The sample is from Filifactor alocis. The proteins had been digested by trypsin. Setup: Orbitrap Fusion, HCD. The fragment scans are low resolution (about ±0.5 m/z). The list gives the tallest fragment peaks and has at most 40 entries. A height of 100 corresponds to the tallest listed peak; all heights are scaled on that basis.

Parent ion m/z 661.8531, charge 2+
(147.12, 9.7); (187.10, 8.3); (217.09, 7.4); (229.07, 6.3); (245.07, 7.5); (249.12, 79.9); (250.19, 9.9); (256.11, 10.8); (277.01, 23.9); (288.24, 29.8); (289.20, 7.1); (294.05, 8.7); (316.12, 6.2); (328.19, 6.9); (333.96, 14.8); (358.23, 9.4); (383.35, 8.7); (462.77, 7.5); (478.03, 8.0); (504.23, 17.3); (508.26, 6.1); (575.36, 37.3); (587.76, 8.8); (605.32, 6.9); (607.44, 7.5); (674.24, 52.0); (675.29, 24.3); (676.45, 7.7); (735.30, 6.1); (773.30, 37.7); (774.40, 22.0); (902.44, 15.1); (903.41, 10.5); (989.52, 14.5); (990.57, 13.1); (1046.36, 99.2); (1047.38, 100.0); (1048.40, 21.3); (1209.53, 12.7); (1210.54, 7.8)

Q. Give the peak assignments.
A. 1046.36 (y10), 249.12 (a2), 674.24 (y6), 773.30 (y7), 575.36 (y5), 288.24 (y2), 675.29 (y6 isotope), 277.01 (b2), 774.40 (y7 isotope), 504.23 (y4), 902.44 (y8), 333.96 (b3), 989.52 (y9), 1209.53 (y11), 903.41 (y8 isotope), 1210.54 (y11 isotope), 605.32 (y11(2+)), 316.12 (b3-H2O)

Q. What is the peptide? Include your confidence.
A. LYGSEVVATDLR
Conf.: 99%